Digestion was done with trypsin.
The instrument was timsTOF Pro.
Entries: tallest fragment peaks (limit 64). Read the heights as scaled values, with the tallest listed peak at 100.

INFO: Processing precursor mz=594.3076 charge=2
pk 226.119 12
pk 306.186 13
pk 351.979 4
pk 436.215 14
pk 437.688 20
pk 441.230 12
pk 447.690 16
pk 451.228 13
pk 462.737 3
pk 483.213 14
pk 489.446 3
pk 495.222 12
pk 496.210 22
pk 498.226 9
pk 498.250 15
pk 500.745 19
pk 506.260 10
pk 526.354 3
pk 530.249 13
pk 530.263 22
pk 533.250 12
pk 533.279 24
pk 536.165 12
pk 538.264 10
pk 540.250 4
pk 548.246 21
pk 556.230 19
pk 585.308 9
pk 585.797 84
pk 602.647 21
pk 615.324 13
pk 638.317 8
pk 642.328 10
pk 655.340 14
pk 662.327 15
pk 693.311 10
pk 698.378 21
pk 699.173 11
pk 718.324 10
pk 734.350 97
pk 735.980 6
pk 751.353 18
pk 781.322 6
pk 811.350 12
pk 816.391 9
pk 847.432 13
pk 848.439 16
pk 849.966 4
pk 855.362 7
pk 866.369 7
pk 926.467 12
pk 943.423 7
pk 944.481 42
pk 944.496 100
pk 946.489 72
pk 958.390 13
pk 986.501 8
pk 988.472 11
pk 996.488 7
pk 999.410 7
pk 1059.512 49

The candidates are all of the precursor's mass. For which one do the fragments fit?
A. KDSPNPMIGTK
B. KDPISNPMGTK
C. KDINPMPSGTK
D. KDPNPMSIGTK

B, KDPISNPMGTK. Compare the matched b and y ions: 3 for A, 8 for B, 3 for C and 4 for D.

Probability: 0.99
Identified fragments: b2-H2O (226.119), y4 (436.215), y10 2+ (530.263), y5 (533.279), prec-H2O 2+ (585.308), prec-NH3 2+ (585.797), b6-NH3 (638.317), b6 (655.340), y7 (734.350), y8 (847.432), y9-H2O (926.467), y9 (944.481), y10 (1059.512)